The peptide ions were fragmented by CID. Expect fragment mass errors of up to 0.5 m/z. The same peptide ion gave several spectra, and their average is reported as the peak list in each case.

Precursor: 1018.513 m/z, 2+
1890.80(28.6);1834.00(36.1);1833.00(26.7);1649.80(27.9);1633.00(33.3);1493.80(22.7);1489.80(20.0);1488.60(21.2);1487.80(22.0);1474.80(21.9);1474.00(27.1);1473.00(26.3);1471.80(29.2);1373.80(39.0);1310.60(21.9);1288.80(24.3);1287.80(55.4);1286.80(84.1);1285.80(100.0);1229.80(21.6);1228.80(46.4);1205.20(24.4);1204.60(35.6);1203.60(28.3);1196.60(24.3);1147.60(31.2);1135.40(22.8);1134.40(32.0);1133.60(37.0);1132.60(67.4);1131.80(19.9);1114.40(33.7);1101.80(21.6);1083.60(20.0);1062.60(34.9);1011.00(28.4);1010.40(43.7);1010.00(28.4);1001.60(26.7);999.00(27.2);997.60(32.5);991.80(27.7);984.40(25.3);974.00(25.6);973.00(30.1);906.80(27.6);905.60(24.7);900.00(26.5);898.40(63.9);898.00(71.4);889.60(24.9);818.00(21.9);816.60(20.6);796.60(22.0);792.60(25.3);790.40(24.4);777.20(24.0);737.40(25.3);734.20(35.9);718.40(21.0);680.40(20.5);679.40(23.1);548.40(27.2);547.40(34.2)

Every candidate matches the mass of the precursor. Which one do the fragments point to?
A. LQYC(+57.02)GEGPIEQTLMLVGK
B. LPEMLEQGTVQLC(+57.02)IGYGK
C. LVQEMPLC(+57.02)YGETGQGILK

A
Matched b and y ions stand at 12 for A, 3 for B and 2 for C.

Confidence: almost certain
Peak assignments:
| m/z | ion |
|---|---|
| 547.40 | y5 |
| 790.40 | b7-18 |
| 816.60 | y15^2 |
| 889.60 | y8 |
| 898.00 | y16^2 |
| 905.60 | b8 |
| 1001.60 | y9-17 or b9-17 |
| 1010.40 | precursor-17^2 |
| 1131.80 | y10 |
| 1147.60 | b10 |
| 1228.80 | y11 |
| 1229.80 | y11 iso1 |
| 1285.80 | y12 |
| 1286.80 | y12 iso1 |
| 1471.80 | y14 or b13-18 |
| 1489.80 | b13 |
| 1833.00 | b16 |
| 1834.00 | b16 iso1 |